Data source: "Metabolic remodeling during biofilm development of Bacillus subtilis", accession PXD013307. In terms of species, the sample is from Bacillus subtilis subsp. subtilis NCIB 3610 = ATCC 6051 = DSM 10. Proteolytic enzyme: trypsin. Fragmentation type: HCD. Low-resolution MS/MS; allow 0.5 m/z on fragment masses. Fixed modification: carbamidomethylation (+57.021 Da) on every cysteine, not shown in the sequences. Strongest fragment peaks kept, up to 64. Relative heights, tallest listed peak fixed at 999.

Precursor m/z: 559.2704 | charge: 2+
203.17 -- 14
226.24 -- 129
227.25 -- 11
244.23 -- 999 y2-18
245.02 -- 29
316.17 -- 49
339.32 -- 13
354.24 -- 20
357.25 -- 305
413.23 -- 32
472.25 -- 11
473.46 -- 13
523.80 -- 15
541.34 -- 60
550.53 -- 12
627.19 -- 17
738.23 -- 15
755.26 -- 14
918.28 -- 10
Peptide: ATSSHICVDK
Reliability: tentative, 60%
Could also be: other (tentative, 40%)